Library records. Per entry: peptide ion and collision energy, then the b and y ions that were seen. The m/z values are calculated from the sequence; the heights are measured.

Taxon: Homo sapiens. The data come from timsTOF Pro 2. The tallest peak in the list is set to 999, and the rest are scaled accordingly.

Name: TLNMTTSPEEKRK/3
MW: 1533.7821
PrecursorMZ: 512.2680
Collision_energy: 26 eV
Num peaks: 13
329.182 358 b3
393.727 325 y6²⁺
437.243 408 y7²⁺
487.767 682 y8²⁺
538.291 416 y9²⁺
560.352 350 y4
603.811 400 y10²⁺
660.832 999 y11²⁺
717.375 362 y12²⁺
786.447 258 y6
873.479 266 y7
974.527 445 y8
1075.574 216 y9

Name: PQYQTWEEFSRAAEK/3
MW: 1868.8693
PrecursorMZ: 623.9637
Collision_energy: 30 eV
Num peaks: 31
226.119 240 b2
276.155 43 y2
347.193 14 y3
389.182 288 b3
404.719 208 y7²⁺
418.230 67 y4
469.241 186 y8²⁺
517.241 210 b4
533.762 58 y9²⁺
574.331 58 y5
618.288 365 b5
626.801 116 y10²⁺
661.363 187 y6
677.325 203 y11²⁺
726.831 68 b11²⁺
741.355 204 y12²⁺
762.349 29 b12²⁺
797.868 146 b13²⁺
804.367 62 b6
808.431 104 y7
822.886 999 y13²⁺
862.389 151 b14²⁺
886.916 558 y14²⁺
933.410 43 b7
937.474 139 y8
1062.453 41 b8
1066.516 83 y9
1209.521 55 b9
1252.596 45 y10
1353.643 40 y11
1481.702 35 y12

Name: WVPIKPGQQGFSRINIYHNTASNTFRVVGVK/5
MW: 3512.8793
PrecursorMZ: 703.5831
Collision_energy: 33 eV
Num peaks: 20
286.155 999 b2
303.203 648 y3
402.271 551 y4
402.758 964 y7²⁺
496.292 875 b4
501.340 317 y5
589.338 799 y11²⁺
657.441 565 y6
696.883 937 y13²⁺
765.413 152 y14²⁺
804.509 338 y7
854.968 806 b15²⁺
906.520 661 b8
911.510 710 b16²⁺
960.508 523 y17²⁺
1091.600 551 b10
1106.632 241 y10
1177.669 806 y11
1212.151 620 y21²⁺
1278.716 158 y12

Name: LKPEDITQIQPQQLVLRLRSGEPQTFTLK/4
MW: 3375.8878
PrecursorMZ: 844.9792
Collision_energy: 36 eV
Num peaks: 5
242.186 649 b2
583.309 419 b5
609.361 321 y5
816.951 999 b14²⁺
834.472 568 y7

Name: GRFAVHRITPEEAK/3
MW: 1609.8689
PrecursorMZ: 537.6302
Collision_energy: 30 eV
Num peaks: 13
412.736 473 b7²⁺
469.278 325 b8²⁺
519.801 372 b9²⁺
531.304 183 b5
573.288 240 y5
632.849 999 b11²⁺
668.363 334 b6
674.336 72 y6
697.370 599 b12²⁺
699.380 489 y12²⁺
732.889 504 b13²⁺
787.420 284 y7
1080.580 164 y9

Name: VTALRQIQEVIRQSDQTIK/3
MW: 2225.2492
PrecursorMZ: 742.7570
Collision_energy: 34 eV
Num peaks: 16
260.197 684 y2
272.160 493 b3
489.303 450 y4
520.298 654 b9²⁺
594.341 598 y10²⁺
768.454 709 b13²⁺
782.488 259 b7
811.970 604 b14²⁺
819.421 635 y7
843.463 561 y14²⁺
869.484 999 b15²⁺
933.513 691 b16²⁺
975.522 234 y8
984.037 475 b17²⁺
1013.574 364 y17²⁺
1040.579 783 b18²⁺

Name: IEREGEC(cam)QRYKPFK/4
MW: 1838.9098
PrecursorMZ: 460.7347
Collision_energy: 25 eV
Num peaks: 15
294.181 455 y2
391.234 613 y3
519.329 291 y4
528.278 270 b4
563.795 539 y8²⁺
579.770 809 b9²⁺
585.299 803 b5
628.316 745 y9²⁺
656.827 999 y10²⁺
661.301 798 b10²⁺
682.392 502 y5
714.342 396 b6
721.348 735 y11²⁺
725.349 613 b11²⁺
799.399 803 y12²⁺

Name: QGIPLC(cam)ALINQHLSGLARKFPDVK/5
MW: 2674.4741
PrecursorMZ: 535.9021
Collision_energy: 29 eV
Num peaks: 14
299.171 181 b3
361.208 615 y3
396.224 305 b4
445.266 999 y7²⁺
509.308 525 b5
609.354 999 y11²⁺
665.896 689 y12²⁺
733.424 316 y6
734.425 762 y13²⁺
740.376 401 b7
798.454 705 y14²⁺
855.476 626 y15²⁺
1004.079 457 y18²⁺
1084.094 418 y19²⁺

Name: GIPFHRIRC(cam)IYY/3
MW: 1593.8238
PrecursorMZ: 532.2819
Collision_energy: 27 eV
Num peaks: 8
345.145 115 y2
522.276 93 y7²⁺
590.806 103 y8²⁺
625.851 113 b10²⁺
664.340 80 y9²⁺
707.382 83 b11²⁺
712.866 999 y10²⁺
774.360 42 y5